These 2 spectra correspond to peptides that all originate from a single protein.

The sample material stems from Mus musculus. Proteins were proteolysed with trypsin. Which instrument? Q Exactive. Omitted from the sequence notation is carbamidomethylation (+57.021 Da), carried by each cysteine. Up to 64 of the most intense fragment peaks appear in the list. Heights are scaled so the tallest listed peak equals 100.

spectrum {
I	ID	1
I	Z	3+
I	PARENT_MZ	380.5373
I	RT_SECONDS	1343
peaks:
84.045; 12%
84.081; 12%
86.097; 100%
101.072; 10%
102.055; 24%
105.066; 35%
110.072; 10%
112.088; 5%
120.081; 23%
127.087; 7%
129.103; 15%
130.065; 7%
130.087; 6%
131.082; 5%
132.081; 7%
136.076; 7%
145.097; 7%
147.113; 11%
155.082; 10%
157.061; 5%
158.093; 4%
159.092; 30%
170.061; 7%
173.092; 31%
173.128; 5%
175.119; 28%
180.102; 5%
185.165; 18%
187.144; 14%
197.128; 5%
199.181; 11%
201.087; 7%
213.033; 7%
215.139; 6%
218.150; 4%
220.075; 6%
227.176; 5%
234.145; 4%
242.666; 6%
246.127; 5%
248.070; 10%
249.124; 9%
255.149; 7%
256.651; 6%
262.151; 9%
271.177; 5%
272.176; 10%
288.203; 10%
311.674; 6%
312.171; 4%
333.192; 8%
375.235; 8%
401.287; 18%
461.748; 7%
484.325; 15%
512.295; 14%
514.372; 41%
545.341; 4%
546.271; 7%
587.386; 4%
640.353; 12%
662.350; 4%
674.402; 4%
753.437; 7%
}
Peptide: AEWLQHISR - 0.99
Fragment ions: Imm-E-H2O = 84.045; Imm-L/I = 86.097; Imm-Q = 101.072; Imm-E = 102.055; Imm-H = 110.072; Imm-R-NH3 = 112.088; y1-NH3 = 158.093; Imm-W = 159.092; a2 = 173.092; y1 = 175.119; b2 = 201.087; y4^2 = 256.651; y2 = 262.151; y5-H2O^2 = 311.674; y5-NH3^2 = 312.171; y3 = 375.235; y7-NH3^2 = 461.748; y4 = 512.295; y5 = 640.353; y6 = 753.437

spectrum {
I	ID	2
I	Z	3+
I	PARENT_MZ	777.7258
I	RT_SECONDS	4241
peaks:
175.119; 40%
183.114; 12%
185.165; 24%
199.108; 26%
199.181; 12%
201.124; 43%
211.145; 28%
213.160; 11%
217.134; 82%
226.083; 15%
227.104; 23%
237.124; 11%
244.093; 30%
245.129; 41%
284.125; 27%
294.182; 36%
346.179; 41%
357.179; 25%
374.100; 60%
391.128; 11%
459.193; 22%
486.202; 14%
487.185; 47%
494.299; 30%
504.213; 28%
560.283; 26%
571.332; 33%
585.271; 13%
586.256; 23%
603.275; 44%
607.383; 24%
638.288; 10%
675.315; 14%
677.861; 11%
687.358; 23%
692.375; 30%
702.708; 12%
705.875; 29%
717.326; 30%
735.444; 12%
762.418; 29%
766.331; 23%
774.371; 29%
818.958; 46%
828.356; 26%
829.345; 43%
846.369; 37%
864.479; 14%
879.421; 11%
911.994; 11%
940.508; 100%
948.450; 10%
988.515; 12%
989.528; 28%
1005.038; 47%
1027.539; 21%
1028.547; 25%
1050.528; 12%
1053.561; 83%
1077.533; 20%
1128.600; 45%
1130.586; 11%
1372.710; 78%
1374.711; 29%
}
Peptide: QM[+15.9949]DLVNEIPFTYEQLSIFK - 0.99
Fragment ions: y2 = 294.182; int. PFT = 346.179; int. NEI = 357.179; b3-NH3 = 374.100; b3 = 391.128; b4-H2O = 486.202; b4-NH3 = 487.185; y4 = 494.299; b4 = 504.213; b5-H2O = 585.271; b5-NH3 = 586.256; b5 = 603.275; y5 = 607.383; int. PFTYE = 638.288; y11-H2O^2 = 677.861; b6 = 717.326; y6 = 735.444; b7-H2O = 828.356; b7-NH3 = 829.345; b7 = 846.369; y7 = 864.479; y8 = 1027.539; y17^2 = 1028.547; y9 = 1128.600; y11 = 1372.710

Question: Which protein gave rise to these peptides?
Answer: Mesothelin (Msln, Q61468).

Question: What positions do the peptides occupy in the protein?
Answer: AEWLQHISR (271-279), QMDLVNEIPFTYEQLSIFK (337-355).

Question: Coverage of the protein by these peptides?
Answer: Residue count: 28 covered of 625 total (4%).